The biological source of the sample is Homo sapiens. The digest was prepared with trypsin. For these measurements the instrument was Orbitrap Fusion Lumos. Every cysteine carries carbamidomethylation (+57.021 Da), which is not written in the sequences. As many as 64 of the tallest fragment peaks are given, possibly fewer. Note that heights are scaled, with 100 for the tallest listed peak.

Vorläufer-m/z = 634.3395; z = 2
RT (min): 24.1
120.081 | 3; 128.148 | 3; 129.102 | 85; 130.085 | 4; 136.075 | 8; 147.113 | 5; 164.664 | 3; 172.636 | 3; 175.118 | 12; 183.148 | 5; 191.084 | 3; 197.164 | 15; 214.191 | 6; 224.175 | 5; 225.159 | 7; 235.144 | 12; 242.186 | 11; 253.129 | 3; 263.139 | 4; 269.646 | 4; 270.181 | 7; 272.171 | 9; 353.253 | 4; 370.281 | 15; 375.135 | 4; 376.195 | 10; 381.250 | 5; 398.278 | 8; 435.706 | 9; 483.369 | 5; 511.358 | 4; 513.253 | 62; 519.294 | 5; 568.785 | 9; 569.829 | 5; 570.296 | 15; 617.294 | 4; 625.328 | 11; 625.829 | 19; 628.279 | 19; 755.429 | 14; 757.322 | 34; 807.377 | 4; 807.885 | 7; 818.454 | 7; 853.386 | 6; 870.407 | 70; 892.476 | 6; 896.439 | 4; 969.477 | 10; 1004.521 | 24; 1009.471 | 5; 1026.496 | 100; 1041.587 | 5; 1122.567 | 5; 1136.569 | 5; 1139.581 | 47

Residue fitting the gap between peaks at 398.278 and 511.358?
The two peaks differ by 113.080; this matches leucine or isoleucine (L/I), residue mass 113.084.

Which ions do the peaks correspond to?
y1 = 175.12, y3 = 376.20, y4 = 513.25, y5 = 628.28, y6 = 757.32, y7 = 870.41, y7(2+) = 435.71, y8 = 969.48, y9 = 1026.50, y10 = 1139.58, y10(2+) = 570.30, b2 = 242.19, b4 = 398.28, b5 = 511.36, b7 = 755.43, y7-17 = 853.39, y9-17 = 1009.47, b2-18 = 224.18, b2-17 = 225.16, b4-17 = 381.25, a2 = 214.19, a4 = 370.28, a5 = 483.37, p-17(2+) = 625.83, internal LGV = 270.18

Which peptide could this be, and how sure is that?
#1 KLGVIEDHSNR, 99%